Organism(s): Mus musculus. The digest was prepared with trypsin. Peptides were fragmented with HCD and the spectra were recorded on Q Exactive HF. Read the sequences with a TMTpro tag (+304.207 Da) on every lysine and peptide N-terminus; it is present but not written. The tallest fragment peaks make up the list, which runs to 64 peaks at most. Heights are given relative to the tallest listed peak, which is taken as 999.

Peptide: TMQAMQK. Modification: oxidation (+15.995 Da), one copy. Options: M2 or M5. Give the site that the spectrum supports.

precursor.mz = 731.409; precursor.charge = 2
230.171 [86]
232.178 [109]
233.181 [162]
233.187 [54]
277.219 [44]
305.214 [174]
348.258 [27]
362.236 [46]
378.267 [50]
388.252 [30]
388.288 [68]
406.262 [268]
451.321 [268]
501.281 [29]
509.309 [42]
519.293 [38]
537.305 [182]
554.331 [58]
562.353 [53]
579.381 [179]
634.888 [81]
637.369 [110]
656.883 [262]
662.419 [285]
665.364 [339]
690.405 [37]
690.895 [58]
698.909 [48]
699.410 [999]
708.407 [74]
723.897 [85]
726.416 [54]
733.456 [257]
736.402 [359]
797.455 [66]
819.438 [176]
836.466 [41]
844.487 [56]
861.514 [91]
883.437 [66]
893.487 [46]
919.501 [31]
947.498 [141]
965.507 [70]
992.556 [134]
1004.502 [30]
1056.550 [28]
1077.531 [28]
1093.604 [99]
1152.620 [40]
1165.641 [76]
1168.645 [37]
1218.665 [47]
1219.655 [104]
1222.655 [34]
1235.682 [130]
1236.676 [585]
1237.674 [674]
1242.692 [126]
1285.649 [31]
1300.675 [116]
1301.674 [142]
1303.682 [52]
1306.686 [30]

Position of the modification: M5. Written out: TMQAM(+15.99)QK. The modification must be on M5, not on M2, to fit b2 at 537.305, b3 at 665.364 and b4 at 736.402.

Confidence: high, 99%
What each peak is: 451.321 = y1 | 579.381 = y2 | 726.416 = y3 | 797.455 = y4 | 1056.550 = y6 | 406.262 = b1 | 537.305 = b2 | 665.364 = b3 | 736.402 = b4 | 883.437 = b5 | 562.353 = y2-NH3 | 662.419 = y3-CH4SO | 708.407 = y3-H2O | 733.456 = y4-CH4SO | 861.514 = y5-CH4SO | 992.556 = y6-CH4SO | 519.293 = b2-H2O | 819.438 = b5-CH4SO | 947.498 = b6-CH4SO | 378.267 = a1 | 509.309 = a2 | 637.369 = a3 | 699.410 = p-CH4SO^2+ | 305.214 = cleaved tag